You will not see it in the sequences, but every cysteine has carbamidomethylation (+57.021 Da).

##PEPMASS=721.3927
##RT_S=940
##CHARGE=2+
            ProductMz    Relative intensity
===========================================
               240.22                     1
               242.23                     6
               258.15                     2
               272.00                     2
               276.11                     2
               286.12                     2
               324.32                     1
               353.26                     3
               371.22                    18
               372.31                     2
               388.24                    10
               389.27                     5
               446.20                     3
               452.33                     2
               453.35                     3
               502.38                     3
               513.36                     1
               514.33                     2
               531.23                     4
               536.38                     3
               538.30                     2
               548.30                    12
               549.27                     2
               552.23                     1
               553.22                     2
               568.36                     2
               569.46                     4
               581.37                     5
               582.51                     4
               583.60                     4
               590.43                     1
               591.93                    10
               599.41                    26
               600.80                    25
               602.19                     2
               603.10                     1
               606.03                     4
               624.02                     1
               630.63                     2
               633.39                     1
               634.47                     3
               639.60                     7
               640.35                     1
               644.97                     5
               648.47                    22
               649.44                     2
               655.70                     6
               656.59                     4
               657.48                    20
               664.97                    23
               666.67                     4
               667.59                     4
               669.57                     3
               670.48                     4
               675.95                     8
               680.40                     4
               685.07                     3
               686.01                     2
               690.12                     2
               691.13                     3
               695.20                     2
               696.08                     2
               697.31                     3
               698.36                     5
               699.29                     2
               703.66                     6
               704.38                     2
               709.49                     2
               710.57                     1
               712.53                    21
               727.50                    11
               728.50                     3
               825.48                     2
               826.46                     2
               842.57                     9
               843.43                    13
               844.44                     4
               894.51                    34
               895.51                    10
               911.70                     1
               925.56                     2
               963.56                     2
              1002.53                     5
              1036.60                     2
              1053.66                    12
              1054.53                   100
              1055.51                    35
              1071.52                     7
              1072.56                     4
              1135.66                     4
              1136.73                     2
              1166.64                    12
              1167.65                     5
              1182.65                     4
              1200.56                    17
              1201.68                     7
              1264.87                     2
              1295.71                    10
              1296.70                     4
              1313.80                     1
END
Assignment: HHPLTQEPLIEK, 0.65; or HHLPTQEPLIEK, 0.35
Two adjacent residues could be the other way round.
Ions assigned (first sequence): 276.11 y2, 371.22 y3-H2O, 389.27 y3, 502.38 y4, 581.37 y5-H2O, 599.41 y5, 648.47 b11++, 697.31 b6-NH3, 712.53 parent-H2O++, 843.43 b7, 844.44 b7 isotope, 1036.60 b9-NH3, 1053.66 b9 or y9-NH3, 1166.64 b10, 1295.71 b11, 1296.70 b11 isotope

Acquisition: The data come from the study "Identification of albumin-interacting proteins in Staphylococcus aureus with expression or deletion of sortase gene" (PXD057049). Species: Staphylococcus aureus. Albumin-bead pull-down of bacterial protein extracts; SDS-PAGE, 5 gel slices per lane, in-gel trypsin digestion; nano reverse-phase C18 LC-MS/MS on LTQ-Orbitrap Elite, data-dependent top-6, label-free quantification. The peptides result from digestion with trypsin. Run on LTQ Orbitrap Elite, fragmented with CID. Expect fragment mass errors of up to 0.5 m/z.